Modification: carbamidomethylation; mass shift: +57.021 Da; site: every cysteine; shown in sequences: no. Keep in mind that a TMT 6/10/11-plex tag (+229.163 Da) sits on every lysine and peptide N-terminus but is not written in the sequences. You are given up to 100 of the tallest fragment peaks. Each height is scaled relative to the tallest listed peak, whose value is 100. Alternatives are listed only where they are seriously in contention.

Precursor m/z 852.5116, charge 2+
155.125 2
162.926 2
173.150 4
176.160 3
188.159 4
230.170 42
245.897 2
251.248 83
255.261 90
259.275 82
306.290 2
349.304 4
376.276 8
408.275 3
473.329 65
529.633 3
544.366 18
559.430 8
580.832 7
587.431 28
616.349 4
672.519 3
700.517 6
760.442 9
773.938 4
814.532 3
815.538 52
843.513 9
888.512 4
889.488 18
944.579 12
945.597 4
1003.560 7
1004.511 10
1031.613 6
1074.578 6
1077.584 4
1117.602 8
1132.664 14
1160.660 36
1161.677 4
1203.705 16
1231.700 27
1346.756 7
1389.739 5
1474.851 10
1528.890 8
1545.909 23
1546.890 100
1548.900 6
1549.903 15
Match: KLN[Deamidated]ESQ[Deamidated]APK
Estimated confidence: 99%
Molecular formula: C67[13C]12H133N14[15N]3O23
Theoretical neutral mass: 1703.0074 Da
Matched intensity: 45%
Bonds covered: 8 of 8
Protein's organism: Staphylococcus aureus
Order not fixed by the main ion series: none
Annotation: 230.170 is cleaved tag | 376.276 is y1+ | 473.329 is y2+ | 544.366 is y3+ | 559.430 is a1+ | 580.832 is b6++ | 587.431 is b1+ | 616.349 is b7++ | 672.519 is a2+ | 700.517 is b2+ | 760.442 is y5+ | 815.538 is b3+ | 843.513 is prec-H2O++ | 889.488 is y6+ | 944.579 is b4+ | 1004.511 is y7+ | 1031.613 is b5+ | 1117.602 is y8+ | 1132.664 is a6+ | 1160.660 is b6+ | 1203.705 is a7+ | 1231.700 is b7+

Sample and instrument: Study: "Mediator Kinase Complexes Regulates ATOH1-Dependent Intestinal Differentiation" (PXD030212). Species sampled: Mus musculus. Peptides were generated by digestion with trypsin. The instrument used was Orbitrap Exploris 480.